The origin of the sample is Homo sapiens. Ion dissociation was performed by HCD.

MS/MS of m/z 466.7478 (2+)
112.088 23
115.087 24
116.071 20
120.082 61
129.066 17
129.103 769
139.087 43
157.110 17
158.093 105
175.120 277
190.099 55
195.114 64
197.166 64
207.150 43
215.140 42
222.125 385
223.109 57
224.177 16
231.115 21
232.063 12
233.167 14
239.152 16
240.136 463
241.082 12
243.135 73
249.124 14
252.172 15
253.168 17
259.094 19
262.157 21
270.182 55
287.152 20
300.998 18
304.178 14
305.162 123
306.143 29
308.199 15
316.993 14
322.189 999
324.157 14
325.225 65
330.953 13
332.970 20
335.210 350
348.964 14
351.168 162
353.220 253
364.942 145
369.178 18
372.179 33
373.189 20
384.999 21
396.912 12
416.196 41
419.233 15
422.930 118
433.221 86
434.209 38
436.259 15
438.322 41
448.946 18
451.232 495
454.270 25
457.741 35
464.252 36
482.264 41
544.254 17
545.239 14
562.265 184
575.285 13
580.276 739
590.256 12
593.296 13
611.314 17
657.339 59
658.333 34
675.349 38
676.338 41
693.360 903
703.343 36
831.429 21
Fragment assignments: 322.189: y2, 693.360: y5, 580.276: y4, 451.232: y3, 240.136: b2, 222.125: b2-H2O, 335.210: b3-H2O, 175.120: y1, 353.220: b3, 562.265: y4-H2O, 305.162: y2-NH3, 158.093: y1-NH3, 433.221: y3-H2O, 243.135: internal-LE, 325.225: a3, 120.082: imm. F, 223.109: b2-NH3, 215.140: internal-LE-CO, 676.338: y5-NH3, 482.264: b4, 675.349: y5-H2O, 434.209: y3-NH3, 464.252: b4-H2O, 457.741: precursor-H2O 2+, 372.179: internal-LEE, 454.270: a4, 112.088: imm. R-NH3, 259.094: internal-EE, 157.110: y1-H2O, 304.178: y2-H2O, 593.296: b5-H2O, 241.082: internal-EE-H2O
Peptide call: [-17.0265]-QKLEEFR (almost certain)
Mods: cyclisation to pyroglutamate on the N-terminus; Molecular formula: C42H65N11O13; Intensity explained: 72%; Observed mass: 931.481 Da; Order not shown by the fragments: Q1-K2